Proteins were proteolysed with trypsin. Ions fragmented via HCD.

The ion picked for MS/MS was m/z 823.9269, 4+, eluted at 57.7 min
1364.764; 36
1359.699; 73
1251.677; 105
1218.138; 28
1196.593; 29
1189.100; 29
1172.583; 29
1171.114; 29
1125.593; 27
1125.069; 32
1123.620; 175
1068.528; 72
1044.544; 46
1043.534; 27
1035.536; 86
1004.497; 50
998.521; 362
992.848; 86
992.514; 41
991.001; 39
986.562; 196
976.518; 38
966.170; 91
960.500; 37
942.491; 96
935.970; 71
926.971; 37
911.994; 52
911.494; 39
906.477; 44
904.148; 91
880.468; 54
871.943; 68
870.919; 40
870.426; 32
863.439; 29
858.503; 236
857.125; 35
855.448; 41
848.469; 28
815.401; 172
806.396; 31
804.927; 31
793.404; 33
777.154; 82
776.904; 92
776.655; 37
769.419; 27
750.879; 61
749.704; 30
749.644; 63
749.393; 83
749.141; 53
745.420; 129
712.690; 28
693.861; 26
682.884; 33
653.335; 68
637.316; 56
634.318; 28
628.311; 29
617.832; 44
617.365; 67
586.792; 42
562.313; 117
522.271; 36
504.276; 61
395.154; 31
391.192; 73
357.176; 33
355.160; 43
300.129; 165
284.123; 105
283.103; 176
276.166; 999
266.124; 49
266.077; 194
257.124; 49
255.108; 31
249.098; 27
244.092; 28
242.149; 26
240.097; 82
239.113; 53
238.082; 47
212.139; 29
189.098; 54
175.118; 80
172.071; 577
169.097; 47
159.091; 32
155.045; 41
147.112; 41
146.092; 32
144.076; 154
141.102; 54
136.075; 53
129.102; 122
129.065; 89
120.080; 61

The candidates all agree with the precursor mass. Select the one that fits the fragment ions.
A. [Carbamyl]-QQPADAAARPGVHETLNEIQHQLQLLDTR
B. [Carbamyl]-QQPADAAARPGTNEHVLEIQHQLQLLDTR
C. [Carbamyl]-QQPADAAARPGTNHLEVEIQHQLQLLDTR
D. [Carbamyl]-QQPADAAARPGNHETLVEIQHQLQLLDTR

(A)

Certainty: 99%
Fragment matches:
| m/z | ion |
|---|---|
| 175.118 | y1 |
| 276.166 | y2 |
| 391.192 | y3 |
| 504.276 | y4 |
| 617.365 | y5 |
| 745.420 | y6 |
| 858.503 | y7 |
| 986.562 | y8 |
| 1123.620 | y9 |
| 562.313 | y9 2+ |
| 1251.677 | y10 |
| 1364.764 | y11 |
| 682.884 | y11 2+ |
| 911.494 | y15 2+ |
| 1044.544 | y17 2+ |
| 1171.114 | y20 2+ |
| 880.468 | y23 3+ |
| 904.148 | y24 3+ |
| 942.491 | y25 3+ |
| 966.170 | y26 3+ |
| 998.521 | y27 3+ |
| 749.141 | y27 4+ |
| 172.071 | b1 |
| 300.129 | b2 |
| 617.832 | y10-NH3 2+ |
| 1035.536 | y17-H2O 2+ |
| 283.103 | b2-NH3 |
| 144.076 | a1 |
| 141.102 | int PA-CO |
| 169.097 | int PA |
| 242.149 | int IQ |
| 244.092 | int NE |
| 266.124 | int QH |
| 284.123 | int PAD |
| 355.160 | int PADA |
| 357.176 | int LNE |
| 749.393 | y27 4+ iso1 |
| 749.644 | y27 4+ iso2 |
| 911.994 | y15 2+ iso1 |